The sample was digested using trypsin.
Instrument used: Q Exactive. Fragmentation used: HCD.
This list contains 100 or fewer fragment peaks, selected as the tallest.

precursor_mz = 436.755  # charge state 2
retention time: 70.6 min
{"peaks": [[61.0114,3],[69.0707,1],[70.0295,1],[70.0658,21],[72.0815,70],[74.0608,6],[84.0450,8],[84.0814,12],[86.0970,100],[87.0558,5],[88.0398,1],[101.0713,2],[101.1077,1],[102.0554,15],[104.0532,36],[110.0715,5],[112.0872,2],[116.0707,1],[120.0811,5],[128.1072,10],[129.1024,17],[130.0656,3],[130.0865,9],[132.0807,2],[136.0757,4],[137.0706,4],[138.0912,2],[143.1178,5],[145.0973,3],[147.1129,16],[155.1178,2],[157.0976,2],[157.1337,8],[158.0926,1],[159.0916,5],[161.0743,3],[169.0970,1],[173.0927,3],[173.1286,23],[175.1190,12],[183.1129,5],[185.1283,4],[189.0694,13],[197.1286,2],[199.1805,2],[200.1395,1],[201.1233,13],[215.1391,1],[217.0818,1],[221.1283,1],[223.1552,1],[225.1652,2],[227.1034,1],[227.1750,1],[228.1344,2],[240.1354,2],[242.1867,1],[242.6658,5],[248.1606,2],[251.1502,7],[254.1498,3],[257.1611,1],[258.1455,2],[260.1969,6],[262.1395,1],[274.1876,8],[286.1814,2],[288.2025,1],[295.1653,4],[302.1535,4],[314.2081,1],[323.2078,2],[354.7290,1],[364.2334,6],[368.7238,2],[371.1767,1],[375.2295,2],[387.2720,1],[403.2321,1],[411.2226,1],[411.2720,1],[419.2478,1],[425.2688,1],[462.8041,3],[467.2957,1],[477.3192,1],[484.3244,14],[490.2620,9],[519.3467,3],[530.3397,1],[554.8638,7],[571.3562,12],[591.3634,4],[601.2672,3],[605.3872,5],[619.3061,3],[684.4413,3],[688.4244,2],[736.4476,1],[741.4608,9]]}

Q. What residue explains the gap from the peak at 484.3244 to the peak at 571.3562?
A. Gap of 87.0318 observed, consistent with residue mass 87.0320 for serine (S).

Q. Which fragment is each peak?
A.
mz,ion
70.0658,immonium P
72.0815,immonium V
86.0970,immonium L/I
104.0532,immonium M
112.0872,immonium R-NH3
158.0926,y1-NH3
161.0743,a2
173.1286,internal LS-CO
175.1190,y1
183.1129,internal LS-H2O
189.0694,b2
197.1286,internal PV
201.1233,internal LS
240.1354,internal GLS-H2O
242.6658,y4++
258.1455,internal GLS
286.1814,y5++
288.2025,y2
302.1535,b3
371.1767,b4-H2O
387.2720,y3
467.2957,y4-NH3
484.3244,y4
571.3562,y5
684.4413,y6
741.4608,y7

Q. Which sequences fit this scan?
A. MGLSPVLR
Estimated confidence: 99%

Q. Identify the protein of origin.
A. Ribose-5-phosphate isomerase (NEMVEDRAFT_v1g247895, A7SX61), residues 155 to 162.

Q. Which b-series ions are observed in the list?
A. b2 and b3.

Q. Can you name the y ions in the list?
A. y1, y2, y3, y4, y5, y6 and y7.